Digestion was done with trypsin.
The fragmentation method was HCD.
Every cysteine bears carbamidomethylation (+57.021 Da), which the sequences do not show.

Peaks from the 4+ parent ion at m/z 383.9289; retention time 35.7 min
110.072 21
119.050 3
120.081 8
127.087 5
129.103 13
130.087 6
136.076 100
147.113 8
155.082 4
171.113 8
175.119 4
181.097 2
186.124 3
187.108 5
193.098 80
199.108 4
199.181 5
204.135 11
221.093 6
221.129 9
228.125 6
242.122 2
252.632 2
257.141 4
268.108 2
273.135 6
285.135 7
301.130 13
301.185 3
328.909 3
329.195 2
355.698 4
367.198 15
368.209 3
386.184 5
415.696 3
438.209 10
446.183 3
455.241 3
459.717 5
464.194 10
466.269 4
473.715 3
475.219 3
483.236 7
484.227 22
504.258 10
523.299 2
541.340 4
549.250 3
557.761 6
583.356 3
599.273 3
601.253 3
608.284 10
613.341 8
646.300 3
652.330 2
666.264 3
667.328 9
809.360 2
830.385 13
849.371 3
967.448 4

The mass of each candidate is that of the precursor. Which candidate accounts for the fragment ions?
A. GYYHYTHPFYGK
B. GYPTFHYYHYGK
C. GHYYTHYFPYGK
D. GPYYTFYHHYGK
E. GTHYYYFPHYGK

Choose B, GYPTFHYYHYGK. Number of matched b and y ions: 5 for A, 14 for B, 3 for C, 7 for D and 5 for E.

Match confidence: high
Peak identities:
* 110.072 = imm. H
* 120.081 = imm. F
* 129.103 = y1-H2O
* 130.087 = y1-NH3
* 136.076 = imm. Y
* 147.113 = y1
* 171.113 = internal PT-CO
* 181.097 = internal PT-H2O
* 186.124 = y2-H2O
* 187.108 = y2-NH3
* 193.098 = a2
* 199.108 = internal PT
* 204.135 = y2
* 221.093 = b2
* 252.632 = y4++
* 257.141 = internal FH-CO
* 273.135 = internal HY-CO
* 285.135 = internal FH
* 301.130 = internal HY
* 328.909 = y10++++
* 367.198 = y3
* 386.184 = internal TFH
* 415.696 = y6++
* 438.209 = y10+++
* 464.194 = internal HYY
* 483.236 = internal PTFH
* 484.227 = y7++
* 504.258 = y4
* 549.250 = y8-NH3++
* 557.761 = y8++
* 601.253 = internal HYYH
* 608.284 = y9++
* 646.300 = internal PTFHY
* 667.328 = y5
* 809.360 = internal PTFHYY
* 830.385 = y6
* 967.448 = y7